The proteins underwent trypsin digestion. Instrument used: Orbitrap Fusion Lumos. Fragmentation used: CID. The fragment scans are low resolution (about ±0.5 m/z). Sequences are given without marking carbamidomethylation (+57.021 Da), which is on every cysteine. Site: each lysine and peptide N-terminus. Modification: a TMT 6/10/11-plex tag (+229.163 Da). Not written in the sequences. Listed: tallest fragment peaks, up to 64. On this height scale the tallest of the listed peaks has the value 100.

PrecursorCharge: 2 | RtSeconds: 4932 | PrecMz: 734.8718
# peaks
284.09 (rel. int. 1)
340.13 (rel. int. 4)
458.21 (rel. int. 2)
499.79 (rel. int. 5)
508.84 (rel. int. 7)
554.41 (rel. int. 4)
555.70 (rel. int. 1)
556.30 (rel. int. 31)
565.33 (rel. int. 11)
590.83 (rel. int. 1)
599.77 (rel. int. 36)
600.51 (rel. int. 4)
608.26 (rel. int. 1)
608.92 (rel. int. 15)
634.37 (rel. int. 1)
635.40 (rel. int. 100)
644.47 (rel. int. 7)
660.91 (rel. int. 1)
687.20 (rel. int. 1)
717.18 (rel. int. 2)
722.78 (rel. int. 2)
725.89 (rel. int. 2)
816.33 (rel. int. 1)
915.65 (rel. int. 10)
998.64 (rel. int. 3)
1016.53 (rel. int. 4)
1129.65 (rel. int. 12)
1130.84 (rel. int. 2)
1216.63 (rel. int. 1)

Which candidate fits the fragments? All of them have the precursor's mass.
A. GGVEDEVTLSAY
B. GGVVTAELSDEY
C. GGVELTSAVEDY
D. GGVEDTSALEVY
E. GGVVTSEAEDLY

Option A, GGVEDEVTLSAY.

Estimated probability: 99%
Peak labels: 340.13 [y3] | 635.40 [y6-H2O] | 725.89 [precursor-H2O²⁺] | 816.33 [b6] | 915.65 [b7] | 998.64 [b8-H2O] | 1016.53 [b8] | 1129.65 [b9] | 1130.84 [b9 iso1] | 1216.63 [b10]